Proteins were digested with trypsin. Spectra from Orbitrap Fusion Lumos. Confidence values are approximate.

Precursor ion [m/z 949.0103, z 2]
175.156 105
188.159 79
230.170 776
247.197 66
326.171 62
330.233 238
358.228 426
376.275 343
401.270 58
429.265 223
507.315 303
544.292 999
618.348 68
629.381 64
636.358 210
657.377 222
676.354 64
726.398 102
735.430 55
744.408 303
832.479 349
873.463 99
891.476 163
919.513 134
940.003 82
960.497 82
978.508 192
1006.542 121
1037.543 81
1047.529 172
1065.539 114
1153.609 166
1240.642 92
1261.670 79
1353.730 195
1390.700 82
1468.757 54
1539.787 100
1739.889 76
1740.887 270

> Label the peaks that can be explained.
376.275 is y1 +K[TMT6plex]; 507.315 is y2 +M; 636.358 is y3 +E; 735.430 is y4 +V; 832.479 is y5 +P; 919.513 is y6 +S; 1006.542 is y7 +S; 1153.609 is y8 +F; 1240.642 is y9 +S; 1353.730 is y10 +L; 1468.757 is y11 +D; 1539.787 is y12 +A; 358.228 is b1 +[TMT6plex]-Q; 429.265 is b2 +A; 544.292 is b3 +D; 657.377 is b4 +L; 744.408 is b5 +S; 891.476 is b6 +F; 978.508 is b7 +S; 1065.539 is b8 +S; 1261.670 is b10 +PV; 1390.700 is b11 +E; 618.348 is y3-H2O; 726.398 is b5-H2O; 873.463 is b6-H2O; 960.497 is b7-H2O; 1047.529 is b8-H2O; 330.233 is a1; 401.270 is a2; 629.381 is a4; 1037.543 is a8; 940.003 is precursor-H2O 2+; 326.171 is PVE internal; 230.170 is tag ion

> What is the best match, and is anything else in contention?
{"[TMT6plex]-QADLSFSSPVEMK[TMT6plex]": "99%"}

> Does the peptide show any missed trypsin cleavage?
No site was missed.

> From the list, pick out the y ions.
y1, y2, y3, y4, y5, y6, y7, y8, y9, y10, y11 and y12.